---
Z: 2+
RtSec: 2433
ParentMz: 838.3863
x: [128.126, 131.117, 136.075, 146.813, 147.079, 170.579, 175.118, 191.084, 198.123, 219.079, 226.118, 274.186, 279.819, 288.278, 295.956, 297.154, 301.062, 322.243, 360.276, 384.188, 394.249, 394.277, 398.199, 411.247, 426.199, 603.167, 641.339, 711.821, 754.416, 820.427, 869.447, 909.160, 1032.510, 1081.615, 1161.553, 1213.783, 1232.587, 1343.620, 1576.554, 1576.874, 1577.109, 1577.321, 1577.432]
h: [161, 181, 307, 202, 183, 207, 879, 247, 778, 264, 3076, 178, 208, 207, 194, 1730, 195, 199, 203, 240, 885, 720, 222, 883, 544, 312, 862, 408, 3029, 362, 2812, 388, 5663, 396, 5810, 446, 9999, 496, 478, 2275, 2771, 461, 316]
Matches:
* MSPQAEYDITEHVR [99%]
Modified residues: none | Theoretical neutral mass: 1674.7672 Da | Residues the ladder does not order: M1-S2, P3-Q4, T10-E11
Labelled peaks:
* 136.075 = imm(Y)
* 175.118 = y1
* 191.084 = a2
* 198.123 = internal-PQ-CO
* 219.079 = b2
* 226.118 = internal-PQ
* 274.186 = y2
* 297.154 = internal-PQA
* 384.188 = internal-SPQA
* 411.247 = y3
* 426.199 = internal-PQAE
* 641.339 = y5
* 754.416 = y6
* 869.447 = y7
* 1032.510 = y8
* 1161.553 = y9
* 1232.587 = y10
* 1343.620 = y11-NH3

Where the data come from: Sampled organism(s): Schistosoma mansoni. Sample conditions: material: esophageal fragment of adult worm; time: adult, 45 days after mouse infection. The digest was prepared with trypsin. Source instrument: Q Exactive HF.